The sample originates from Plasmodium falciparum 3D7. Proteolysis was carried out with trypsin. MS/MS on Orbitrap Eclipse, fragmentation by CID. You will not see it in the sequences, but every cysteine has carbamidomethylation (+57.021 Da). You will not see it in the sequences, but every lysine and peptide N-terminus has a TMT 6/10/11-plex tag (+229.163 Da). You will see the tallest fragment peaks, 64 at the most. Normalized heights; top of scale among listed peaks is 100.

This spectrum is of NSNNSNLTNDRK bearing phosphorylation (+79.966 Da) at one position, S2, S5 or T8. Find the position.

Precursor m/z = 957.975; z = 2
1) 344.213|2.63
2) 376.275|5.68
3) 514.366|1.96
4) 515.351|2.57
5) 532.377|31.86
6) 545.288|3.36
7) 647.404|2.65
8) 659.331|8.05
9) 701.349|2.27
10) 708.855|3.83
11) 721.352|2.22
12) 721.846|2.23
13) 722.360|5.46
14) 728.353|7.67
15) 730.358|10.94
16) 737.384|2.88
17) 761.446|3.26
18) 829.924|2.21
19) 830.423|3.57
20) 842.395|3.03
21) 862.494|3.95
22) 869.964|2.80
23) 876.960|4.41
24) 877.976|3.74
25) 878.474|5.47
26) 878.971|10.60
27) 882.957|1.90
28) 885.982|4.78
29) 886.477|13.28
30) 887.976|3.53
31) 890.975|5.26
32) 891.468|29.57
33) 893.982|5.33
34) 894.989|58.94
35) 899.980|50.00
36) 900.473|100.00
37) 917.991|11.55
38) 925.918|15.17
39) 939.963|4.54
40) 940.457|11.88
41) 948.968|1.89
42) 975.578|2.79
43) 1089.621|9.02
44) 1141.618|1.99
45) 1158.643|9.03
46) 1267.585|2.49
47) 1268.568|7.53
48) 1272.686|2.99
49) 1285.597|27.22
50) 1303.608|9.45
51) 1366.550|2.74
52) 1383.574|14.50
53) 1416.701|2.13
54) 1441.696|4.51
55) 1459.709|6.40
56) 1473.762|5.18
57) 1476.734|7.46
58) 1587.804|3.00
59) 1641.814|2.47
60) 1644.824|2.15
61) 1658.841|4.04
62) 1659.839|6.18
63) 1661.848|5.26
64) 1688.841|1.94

The modification is on S5: NSNNS(ph)NLTNDRK. Modification at S5 explains b3 at 545.288 and b4 at 659.331; modification at S2 does not. ion(s): y5 at 862.494, y6 at 975.578 and y7 at 1089.621 | fits: S5 | does not fit: T8.

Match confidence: very strong, 99%
Interpreted peaks:
ion	m/z
y1	376.275
y2	532.377
y3	647.404
y4	761.446
y5	862.494
y6	975.578
y7	1089.621
b1	344.213
b3	545.288
b4	659.331
b10	1383.574
y2-18	514.366
y2-17	515.351
y8-98	1158.643
y9-98	1272.686
y11-98	1473.762
y11-98^2	737.384
b5-98	728.353
b6-98	842.395
b10-98	1285.597
b10-17	1366.550
b11-98	1441.696
b11-98^2	721.352
parent-18^2	948.968